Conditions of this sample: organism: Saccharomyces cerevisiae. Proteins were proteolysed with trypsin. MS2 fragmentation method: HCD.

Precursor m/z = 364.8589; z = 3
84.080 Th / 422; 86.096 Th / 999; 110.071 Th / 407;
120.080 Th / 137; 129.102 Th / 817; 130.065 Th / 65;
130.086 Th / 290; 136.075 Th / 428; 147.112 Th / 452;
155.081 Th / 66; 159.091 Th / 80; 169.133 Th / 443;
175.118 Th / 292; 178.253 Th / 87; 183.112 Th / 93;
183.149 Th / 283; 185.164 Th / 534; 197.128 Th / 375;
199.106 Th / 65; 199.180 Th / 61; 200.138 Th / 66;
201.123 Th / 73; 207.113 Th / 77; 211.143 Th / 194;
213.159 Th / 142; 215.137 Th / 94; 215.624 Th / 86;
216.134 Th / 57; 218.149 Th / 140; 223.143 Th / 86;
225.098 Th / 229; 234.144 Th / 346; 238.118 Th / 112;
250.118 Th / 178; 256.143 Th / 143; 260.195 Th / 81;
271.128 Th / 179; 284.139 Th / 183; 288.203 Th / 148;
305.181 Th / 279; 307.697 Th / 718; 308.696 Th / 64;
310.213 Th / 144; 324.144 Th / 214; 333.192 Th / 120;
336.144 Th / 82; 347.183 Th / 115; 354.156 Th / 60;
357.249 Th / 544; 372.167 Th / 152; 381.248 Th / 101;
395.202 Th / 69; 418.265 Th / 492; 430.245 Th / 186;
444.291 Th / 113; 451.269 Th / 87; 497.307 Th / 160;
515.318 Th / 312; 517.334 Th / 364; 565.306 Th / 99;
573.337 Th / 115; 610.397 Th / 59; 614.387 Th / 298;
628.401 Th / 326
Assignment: HSFYKPWK, probability 95%
Modified residues: none; Chemical formula: C55H73N13O11; Precursor error: -0.3 ppm; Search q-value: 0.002; Observed mass: 1091.555 Da; Stretches of unproven order: H1-S2, Y4-K5
Assignments: 129.10 [y1-H2O], 147.11 [y1], 136.08 [immonium Y], 84.08 [immonium K-NH3], 110.07 [immonium H], 130.09 [y1-NH3], 225.10 [b2], 430.25 [y3], 372.17 [b3], 120.08 [immonium F], 333.19 [y2], 215.62 [y3²⁺], 159.09 [immonium W], 207.11 [y3-NH3²⁺], 354.16 [b3-H2O]